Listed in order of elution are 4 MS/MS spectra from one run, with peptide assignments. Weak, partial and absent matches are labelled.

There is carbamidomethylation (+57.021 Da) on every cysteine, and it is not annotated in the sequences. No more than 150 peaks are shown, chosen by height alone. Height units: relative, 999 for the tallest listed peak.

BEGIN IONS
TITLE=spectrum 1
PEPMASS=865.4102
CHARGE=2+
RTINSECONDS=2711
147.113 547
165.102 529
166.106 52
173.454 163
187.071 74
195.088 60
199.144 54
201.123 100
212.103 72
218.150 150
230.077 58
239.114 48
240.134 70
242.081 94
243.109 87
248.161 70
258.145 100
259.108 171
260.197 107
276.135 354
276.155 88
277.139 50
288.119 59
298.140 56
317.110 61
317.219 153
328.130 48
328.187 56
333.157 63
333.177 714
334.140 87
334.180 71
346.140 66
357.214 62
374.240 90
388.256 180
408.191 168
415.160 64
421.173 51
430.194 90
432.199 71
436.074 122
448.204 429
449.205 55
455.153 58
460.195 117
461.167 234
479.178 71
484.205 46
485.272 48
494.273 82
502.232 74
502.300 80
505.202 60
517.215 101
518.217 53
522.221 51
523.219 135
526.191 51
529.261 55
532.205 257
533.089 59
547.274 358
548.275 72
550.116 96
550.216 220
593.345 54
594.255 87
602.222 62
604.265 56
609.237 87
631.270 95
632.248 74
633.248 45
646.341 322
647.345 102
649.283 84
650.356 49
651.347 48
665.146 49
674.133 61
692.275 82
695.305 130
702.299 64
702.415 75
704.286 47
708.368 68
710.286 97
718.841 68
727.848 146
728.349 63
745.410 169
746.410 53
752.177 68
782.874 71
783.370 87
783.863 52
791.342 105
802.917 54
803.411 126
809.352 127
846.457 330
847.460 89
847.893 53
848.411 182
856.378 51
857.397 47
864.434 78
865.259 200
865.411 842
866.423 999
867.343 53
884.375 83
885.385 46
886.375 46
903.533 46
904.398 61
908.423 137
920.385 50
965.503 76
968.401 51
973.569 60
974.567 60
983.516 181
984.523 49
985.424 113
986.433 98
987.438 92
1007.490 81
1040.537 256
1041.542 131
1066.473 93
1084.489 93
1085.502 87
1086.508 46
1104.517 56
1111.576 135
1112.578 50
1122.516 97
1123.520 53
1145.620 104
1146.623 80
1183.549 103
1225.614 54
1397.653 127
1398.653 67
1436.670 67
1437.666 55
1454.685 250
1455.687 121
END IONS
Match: FQGGN[Deamidated]NAGHTVVVDGEK
ID confidence: fairly high
Chemical formula: C73H112N22O27 | Mass error: -0.5 ppm | Intensity explained: 43% | Protein's organism: Fusobacterium nucleatum
Matched peaks: {"147.113": "y1", "276.155": "y2", "333.177": "y3", "448.204": "y4", "547.274": "y5", "646.341": "y6", "745.410": "y7", "846.457": "y8", "983.516": "y9", "1040.537": "y10", "1111.576": "y11", "1225.614": "y12", "276.135": "b2", "333.157": "b3", "505.202": "b5", "1084.489": "b11", "1183.549": "b12", "1397.653": "b14", "258.145": "y2-H2O", "430.194": "y4-H2O", "529.261": "y5-H2O", "965.503": "y9-H2O", "782.874": "y16-H2O++", "783.370": "y16-NH3++", "259.108": "b2-NH3", "602.222": "b6-NH3", "867.343": "b9-NH3", "484.205": "b10-H2O++", "1066.473": "b11-H2O", "1436.670": "b15-H2O", "865.411": "p++", "187.071": "internal GE", "195.088": "internal GH", "199.144": "internal VV", "201.123": "internal TV", "230.077": "internal N[Deamidated]N", "239.114": "internal HT", "243.109": "internal QGG", "277.139": "b2 M+1", "334.180": "y3 M+1", "449.205": "y4 M+1", "548.275": "y5 M+1", "647.345": "y6 M+1", "746.410": "y7 M+1", "847.460": "y8 M+1", "984.523": "y9 M+1", "1041.542": "y10 M+1", "1112.578": "y11 M+1", "1398.653": "b14 M+1", "1437.666": "b15-H2O M+1"}

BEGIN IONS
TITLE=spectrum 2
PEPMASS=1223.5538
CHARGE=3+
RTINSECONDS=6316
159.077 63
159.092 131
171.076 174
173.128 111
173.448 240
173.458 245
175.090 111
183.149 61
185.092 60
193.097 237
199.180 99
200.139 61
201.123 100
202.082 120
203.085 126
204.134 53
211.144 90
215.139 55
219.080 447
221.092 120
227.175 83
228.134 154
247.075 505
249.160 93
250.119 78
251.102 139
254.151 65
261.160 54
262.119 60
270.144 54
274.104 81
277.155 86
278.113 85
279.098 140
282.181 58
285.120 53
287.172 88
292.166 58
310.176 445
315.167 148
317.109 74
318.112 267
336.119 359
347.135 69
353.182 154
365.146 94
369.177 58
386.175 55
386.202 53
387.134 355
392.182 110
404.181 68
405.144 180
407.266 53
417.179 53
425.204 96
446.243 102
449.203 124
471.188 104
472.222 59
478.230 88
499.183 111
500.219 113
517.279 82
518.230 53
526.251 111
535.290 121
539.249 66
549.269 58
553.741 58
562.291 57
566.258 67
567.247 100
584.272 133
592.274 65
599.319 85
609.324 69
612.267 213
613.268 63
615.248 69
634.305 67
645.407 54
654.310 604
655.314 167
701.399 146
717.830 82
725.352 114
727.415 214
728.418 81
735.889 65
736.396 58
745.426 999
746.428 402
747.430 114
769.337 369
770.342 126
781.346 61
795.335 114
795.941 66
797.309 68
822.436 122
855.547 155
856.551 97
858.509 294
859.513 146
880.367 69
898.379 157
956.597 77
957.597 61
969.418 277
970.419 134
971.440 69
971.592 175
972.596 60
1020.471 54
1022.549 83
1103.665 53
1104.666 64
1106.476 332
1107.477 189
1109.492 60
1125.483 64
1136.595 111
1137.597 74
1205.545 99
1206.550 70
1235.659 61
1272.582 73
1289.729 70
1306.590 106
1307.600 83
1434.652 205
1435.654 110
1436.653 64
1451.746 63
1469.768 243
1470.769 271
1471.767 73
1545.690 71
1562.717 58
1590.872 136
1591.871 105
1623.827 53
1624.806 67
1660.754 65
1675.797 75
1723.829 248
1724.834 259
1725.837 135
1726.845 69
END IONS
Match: DMASLNYSNLNSTAFNSYLQGATVHAEN[Deamidated]GATDYK
ID confidence: fairly high
Chemical formula: C157H234N42O58S | Mass error: +0.6 ppm | Intensity explained: 36% | Protein's organism: Fusobacterium nucleatum
Matched peaks: {"310.176": "y2", "425.204": "y3", "526.251": "y4", "654.310": "y6", "769.337": "y7", "898.379": "y8", "969.418": "y9", "1106.476": "y10", "553.741": "y10++", "1205.545": "y11", "1306.590": "y12", "1434.652": "y14", "717.830": "y14++", "1562.717": "y15", "1675.797": "y16", "1020.471": "y19++", "247.075": "b2", "318.112": "b3", "405.144": "b4", "518.230": "b5", "795.335": "b7", "1109.492": "b10", "292.166": "y2-H2O", "880.367": "y8-H2O", "1545.690": "y15-NH3", "387.134": "b4-H2O", "500.219": "b5-H2O", "615.248": "b6-NH3", "219.080": "a2", "315.167": "internal SLN", "347.135": "internal NYS-H2O", "365.146": "internal NYS", "386.202": "internal ASLN", "478.230": "internal SLNY", "655.314": "y6 M+1", "770.342": "y7 M+1", "970.419": "y9 M+1", "1107.477": "y10 M+1", "1206.550": "y11 M+1", "1307.600": "y12 M+1", "1435.654": "y14 M+1", "1436.653": "y14 M+2"}

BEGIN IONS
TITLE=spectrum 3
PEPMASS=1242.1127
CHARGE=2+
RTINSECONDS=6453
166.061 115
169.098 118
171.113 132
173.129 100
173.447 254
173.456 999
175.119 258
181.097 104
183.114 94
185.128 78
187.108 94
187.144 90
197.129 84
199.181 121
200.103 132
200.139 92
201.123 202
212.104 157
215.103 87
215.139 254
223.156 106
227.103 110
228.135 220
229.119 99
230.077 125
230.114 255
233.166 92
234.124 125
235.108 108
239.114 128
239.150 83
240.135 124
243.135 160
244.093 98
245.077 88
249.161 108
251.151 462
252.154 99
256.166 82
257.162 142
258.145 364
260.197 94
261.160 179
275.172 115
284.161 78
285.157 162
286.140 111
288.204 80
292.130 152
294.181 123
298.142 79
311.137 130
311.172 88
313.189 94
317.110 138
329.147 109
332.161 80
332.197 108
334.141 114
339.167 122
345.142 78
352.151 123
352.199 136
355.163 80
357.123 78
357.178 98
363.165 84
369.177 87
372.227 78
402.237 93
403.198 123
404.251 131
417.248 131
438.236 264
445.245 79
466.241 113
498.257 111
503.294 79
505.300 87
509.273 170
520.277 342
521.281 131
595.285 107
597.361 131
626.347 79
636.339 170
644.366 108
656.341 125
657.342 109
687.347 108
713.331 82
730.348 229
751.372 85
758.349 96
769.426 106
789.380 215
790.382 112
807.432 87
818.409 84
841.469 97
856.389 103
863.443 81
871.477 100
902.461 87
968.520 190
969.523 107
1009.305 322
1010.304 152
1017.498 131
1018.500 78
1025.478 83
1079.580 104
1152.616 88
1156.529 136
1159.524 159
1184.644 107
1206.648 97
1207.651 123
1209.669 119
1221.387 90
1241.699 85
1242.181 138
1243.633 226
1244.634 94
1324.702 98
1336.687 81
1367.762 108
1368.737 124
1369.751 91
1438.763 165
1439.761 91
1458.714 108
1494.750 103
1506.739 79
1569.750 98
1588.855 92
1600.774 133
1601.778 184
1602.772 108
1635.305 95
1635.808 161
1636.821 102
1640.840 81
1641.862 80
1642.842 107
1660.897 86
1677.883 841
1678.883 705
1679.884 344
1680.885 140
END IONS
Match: LHTNEYCQLN[Deamidated]GAIGAALFAYQK
ID confidence: low
Could also be: LHTNEYCQLNGAIGAALFAYQK as its M+1 isotope, very low; IHTNEYCQLNGAIGAALFAYQK as its M+1 isotope, very low
Matched peaks for the first candidate: {"275.172": "y2", "438.236": "y3", "509.273": "y4", "656.341": "y5", "769.426": "y6", "968.520": "y9", "1209.669": "y12", "1324.702": "y13", "863.443": "y16++", "251.151": "b2", "352.199": "b3", "466.241": "b4", "595.285": "b5", "758.349": "b6", "1159.524": "b9", "257.162": "y2-H2O", "258.145": "y2-NH3", "223.156": "a2", "730.348": "a6", "252.154": "b2 M+1", "657.342": "y5 M+1", "969.523": "y9 M+1"}

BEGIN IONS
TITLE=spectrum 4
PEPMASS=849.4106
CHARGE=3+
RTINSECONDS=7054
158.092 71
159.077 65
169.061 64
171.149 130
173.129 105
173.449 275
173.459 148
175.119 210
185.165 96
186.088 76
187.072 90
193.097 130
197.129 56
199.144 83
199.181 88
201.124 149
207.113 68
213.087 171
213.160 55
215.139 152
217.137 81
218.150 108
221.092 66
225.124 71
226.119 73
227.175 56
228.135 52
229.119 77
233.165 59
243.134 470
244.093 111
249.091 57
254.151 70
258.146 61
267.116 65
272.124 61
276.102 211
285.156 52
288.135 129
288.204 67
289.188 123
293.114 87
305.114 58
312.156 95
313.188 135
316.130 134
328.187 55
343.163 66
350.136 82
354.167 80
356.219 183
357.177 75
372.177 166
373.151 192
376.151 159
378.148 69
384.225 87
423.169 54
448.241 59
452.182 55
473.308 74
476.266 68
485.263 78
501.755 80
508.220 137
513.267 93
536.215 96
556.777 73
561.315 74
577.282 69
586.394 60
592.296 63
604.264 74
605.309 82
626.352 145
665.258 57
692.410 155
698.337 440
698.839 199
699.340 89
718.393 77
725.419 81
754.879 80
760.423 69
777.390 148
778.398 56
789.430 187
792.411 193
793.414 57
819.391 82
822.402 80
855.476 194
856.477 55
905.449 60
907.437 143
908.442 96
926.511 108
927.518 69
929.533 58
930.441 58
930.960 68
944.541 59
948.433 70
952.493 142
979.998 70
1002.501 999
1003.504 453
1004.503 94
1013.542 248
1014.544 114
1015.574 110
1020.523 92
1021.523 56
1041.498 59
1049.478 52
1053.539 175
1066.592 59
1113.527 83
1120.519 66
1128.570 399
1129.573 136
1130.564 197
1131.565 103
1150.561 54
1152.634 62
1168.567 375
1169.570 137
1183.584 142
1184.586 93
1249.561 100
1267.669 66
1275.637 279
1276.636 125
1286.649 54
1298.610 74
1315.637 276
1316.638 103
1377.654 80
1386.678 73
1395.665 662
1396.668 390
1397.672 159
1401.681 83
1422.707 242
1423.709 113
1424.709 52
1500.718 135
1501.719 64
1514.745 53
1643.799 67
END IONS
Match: EGFGYELELIPDYLN[Deamidated]SKETAEK
ID confidence: fairly high
Chemical formula: C115H172N24O41 | Mass error: -0.5 ppm | Intensity explained: 27% | Protein's organism: Fusobacterium nucleatum
Matched peaks: {"448.241": "y4", "577.282": "y5", "792.411": "y7", "907.437": "y8", "1020.523": "y9", "1183.584": "y10", "592.296": "y10++", "1298.610": "y11", "1395.665": "y12", "698.337": "y12++", "754.879": "y13++", "187.072": "b2", "258.146": "y2-H2O", "501.755": "y9-H2O++", "1377.654": "y12-H2O", "169.061": "b2-H2O", "316.130": "b3-H2O", "373.151": "b4-H2O", "536.215": "b5-H2O", "665.258": "b6-H2O", "159.077": "a2", "350.136": "internal GYE", "354.167": "internal ELE-H2O", "356.219": "internal LEL", "372.177": "internal ELE", "376.151": "internal PDY", "485.263": "internal ELEL", "604.264": "internal PDYLN[Deamidated]", "698.839": "y12++ M+1", "699.340": "y12++ M+2", "793.414": "y7 M+1", "908.442": "y8 M+1", "1021.523": "y9 M+1", "1184.586": "y10 M+1", "1396.668": "y12 M+1", "1397.672": "y12 M+2"}

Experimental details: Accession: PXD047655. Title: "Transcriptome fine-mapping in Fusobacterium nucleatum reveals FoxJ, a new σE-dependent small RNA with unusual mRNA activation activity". Sampled organism(s): Fusobacterium nucleatum subsp. nucleatum ATCC 23726. Sample details: strain: ATCC 23726; material: cells; genome: NZ_CP028109.1. The digesting enzyme was trypsin. The fragmentation method was HCD, and the measurements were made on Orbitrap Fusion.